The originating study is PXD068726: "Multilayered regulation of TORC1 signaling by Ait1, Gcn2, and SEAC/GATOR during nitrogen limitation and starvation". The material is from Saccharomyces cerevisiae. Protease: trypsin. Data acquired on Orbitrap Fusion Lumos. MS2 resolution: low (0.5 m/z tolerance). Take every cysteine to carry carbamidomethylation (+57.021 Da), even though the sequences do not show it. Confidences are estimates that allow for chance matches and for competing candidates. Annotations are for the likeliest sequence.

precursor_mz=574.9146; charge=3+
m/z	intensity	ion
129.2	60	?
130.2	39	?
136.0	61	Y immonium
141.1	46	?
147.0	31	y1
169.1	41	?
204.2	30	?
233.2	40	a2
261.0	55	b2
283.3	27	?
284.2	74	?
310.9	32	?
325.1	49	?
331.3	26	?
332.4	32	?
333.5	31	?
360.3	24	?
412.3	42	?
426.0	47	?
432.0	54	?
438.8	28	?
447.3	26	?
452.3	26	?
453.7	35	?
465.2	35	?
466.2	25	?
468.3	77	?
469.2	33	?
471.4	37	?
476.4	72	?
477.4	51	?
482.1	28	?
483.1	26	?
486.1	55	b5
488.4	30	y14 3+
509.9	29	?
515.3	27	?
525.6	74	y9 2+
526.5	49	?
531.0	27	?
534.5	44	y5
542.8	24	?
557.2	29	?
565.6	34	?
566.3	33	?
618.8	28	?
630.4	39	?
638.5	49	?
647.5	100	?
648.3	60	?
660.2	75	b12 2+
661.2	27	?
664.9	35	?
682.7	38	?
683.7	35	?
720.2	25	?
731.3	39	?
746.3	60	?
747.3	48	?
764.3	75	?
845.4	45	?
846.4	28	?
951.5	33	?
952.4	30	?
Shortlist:
1) YPAPGTSPS(ph)HNEGNSK, medium
2) YPAPGTS(ph)PSHNEGNSK, very low
3) YPAPGTSPSHNEGNS(ph)K, very low
The peaks do not settle the modification site.
Organism: Saccharomyces cerevisiae
Observed mass: 1721.722 Da